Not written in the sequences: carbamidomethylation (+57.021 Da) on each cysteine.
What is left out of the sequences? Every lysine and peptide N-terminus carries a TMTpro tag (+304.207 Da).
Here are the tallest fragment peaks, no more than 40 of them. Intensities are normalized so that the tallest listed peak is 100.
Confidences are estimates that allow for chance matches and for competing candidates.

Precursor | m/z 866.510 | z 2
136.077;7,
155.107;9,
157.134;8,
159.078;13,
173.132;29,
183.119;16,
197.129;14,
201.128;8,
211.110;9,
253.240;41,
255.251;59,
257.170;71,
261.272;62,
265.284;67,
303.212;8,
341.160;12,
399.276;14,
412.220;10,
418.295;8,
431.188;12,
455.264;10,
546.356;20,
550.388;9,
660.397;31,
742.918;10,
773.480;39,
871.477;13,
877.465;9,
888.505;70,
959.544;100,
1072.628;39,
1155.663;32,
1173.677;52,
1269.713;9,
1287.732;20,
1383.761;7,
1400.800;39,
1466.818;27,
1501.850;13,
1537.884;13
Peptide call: LQNLDALTNLTVL
Estimated confidence: near certain, 99%
Theoretical neutral mass: 1731.0103 Da; Cleavages seen: 10 of 12; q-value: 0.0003; Protein match: Protein phosphatase 1 regulatory subunit 7 (Ppp1r7, A0A8C2LDW2); Location: 224-236; Termini: one end was not made by the enzyme
Marked peaks: b1 = 418.30; b2 = 546.36; b3 = 660.40; b4 = 773.48; b5-NH3 = 871.48; b5 = 888.51; b6 = 959.54; b7 = 1072.63; b8-H2O = 1155.66; b8 = 1173.68; b9-H2O = 1269.71; b10 = 1400.80; b11 = 1501.85

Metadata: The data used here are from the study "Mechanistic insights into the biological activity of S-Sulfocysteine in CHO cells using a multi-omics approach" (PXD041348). The origin of the sample is Cricetulus griseus. Sample details: run type: fraction series; strain: CHO-K1 GS; material: cells; extract: tryptic peptides, high pH reversed-phase fraction; fraction: fraction 3. The protease here was trypsin. Acquisition instrument: timsTOF Pro.